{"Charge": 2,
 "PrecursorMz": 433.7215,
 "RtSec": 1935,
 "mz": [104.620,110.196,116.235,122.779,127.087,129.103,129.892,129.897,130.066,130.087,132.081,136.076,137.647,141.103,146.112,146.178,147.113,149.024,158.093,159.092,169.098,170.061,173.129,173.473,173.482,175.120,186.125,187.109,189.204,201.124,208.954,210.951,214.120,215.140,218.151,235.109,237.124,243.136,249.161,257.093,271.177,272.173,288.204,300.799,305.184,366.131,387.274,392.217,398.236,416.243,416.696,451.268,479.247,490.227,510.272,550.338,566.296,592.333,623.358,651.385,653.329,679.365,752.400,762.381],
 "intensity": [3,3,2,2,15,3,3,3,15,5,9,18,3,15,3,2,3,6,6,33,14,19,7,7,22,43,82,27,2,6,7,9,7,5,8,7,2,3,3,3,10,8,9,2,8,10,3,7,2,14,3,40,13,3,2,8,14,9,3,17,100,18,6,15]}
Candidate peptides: {"NVSDYIR": 0.99}
Mods: none
Calculated mass: 865.4294 Da
Matched intensity: 51%
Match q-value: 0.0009
Precursor neutral mass: 865.428 Da
Fragment assignments: imm. Y at 136.076, y1-NH3 at 158.093, internal VS-H2O at 169.098, y1 at 175.120, a2 at 186.125, internal VS at 187.109, b2 at 214.120, y2-NH3 at 271.177, y2 at 288.204, internal SDY at 366.131, y3 at 451.268, y4 at 566.296, y5 at 653.329, y6 at 752.400
Likely interfering peptide: WSLSSSAK [z=2] - y1 at 147.113, y2 at 218.151, y3 at 305.184, y4 at 392.217, y5 at 479.247, y6 at 592.333, y7 at 679.365

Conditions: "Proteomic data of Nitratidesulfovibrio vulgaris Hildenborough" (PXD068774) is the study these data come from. The sample derives from Nitratidesulfovibrio vulgaris str. Hildenborough. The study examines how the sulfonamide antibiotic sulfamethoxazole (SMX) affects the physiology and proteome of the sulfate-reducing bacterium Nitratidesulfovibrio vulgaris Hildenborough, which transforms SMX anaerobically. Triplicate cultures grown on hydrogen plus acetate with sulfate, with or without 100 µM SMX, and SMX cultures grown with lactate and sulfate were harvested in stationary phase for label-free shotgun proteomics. Sample conditions: strain: Hildenborough DSM 644; material: whole cell pellet; treatment: no sulfamethoxazole; dose: 0 µM; medium: hydrogen, acetate, sulfate; time: day 31, late stationary phase; extract: tryptic digest of crude extract. The protease here was trypsin. Acquisition details: instrument Orbitrap Fusion, fragmentation HCD.